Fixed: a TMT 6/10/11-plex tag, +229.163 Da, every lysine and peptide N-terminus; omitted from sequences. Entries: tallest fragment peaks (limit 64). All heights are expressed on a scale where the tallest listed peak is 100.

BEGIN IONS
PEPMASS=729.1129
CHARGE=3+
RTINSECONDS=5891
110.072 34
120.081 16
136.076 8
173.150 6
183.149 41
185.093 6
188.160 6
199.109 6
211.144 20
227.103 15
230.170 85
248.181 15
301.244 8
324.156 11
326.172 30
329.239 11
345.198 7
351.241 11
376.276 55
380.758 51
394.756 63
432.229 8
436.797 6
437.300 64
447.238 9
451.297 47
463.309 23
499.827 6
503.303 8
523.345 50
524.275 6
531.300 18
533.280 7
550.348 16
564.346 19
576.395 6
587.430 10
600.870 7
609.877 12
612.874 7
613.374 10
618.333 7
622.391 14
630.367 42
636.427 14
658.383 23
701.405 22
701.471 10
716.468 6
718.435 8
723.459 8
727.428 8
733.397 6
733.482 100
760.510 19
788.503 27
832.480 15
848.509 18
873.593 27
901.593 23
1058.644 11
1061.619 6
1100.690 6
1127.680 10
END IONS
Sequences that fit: {"KNSIPEPIDPLFK": "firm"}
Mods: only the fixed ones
Monoisotopic mass: 2184.3127 Da
Precursor mass error: +1.9 ppm
Intensity explained: 60%
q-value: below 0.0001
Peak assignments: 120.081: Imm-F | 183.149: int IP-CO | 199.109: int PE-CO | 211.144: int IP | 227.103: int PE | 230.170: tag ion | 324.156: int PEP | 326.172: int PID | 351.241: b2++ | 376.276: y1 | 394.756: b3++ | 451.297: b4++ | 499.827: b5++ | 523.345: y2 | 564.346: b6++ | 587.430: b1 | 612.874: b7++ | 613.374: b7++ 13C | 636.427: y3 | 701.471: b2 | 733.482: y4 | 760.510: a3 | 788.503: b3 | 848.509: y5 | 873.593: a4 | 901.593: b4 | 1058.644: y7 | 1127.680: b6

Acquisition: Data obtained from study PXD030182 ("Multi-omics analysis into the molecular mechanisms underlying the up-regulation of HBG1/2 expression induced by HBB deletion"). The origin of the sample is Homo sapiens. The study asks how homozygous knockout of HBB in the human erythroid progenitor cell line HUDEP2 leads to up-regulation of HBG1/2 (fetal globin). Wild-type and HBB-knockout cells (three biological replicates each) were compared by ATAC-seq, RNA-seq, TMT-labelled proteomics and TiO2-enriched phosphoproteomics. Recorded for this sample: strain: HUDEP2; material: cells; mixed conditions: wild type and HBB knockout. The peptides result from digestion with trypsin. Instrument and fragmentation method: LTQ Orbitrap, HCD.